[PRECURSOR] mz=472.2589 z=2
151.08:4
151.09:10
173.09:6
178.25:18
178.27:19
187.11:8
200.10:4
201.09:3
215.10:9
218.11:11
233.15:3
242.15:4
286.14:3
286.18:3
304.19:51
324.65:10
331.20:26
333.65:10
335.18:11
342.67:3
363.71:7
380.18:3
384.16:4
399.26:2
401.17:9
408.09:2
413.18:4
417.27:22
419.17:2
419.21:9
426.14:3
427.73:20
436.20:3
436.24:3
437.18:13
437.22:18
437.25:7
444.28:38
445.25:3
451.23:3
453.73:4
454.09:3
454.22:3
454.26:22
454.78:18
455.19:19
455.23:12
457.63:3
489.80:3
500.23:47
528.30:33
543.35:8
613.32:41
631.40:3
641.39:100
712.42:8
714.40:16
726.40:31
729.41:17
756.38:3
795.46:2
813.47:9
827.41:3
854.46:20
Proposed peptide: DVADVLLQA
Posterior probability: 99%
Formula: C41H70N10O15; Theoretical neutral mass: 942.5022 Da; Share of listed intensity explained: 33%; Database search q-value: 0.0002; Order taken from the database: D1-V2
Labelled peaks: 500.23 b(5); 613.32 b(6); 444.28 y(4); 726.40 b(7); 331.20 y(3); 854.46 b(8); 729.41 y(7); 218.11 y(2); 401.17 b(4); 215.10 b(2); 543.35 y(5); 187.11 a(2); 200.10 y(2)-H2O; 286.14 b(3); 201.09 y(2)-NH3

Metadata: The sample was obtained from Homo sapiens. Conditions of this sample: material: brain tumor tissue; clinical group: medulloblastoma; extract: HLA class I immunoprecipitation (W6/32). The peptides went into the measurement without being digested by a protease. These are CID spectra acquired on Orbitrap Fusion Lumos.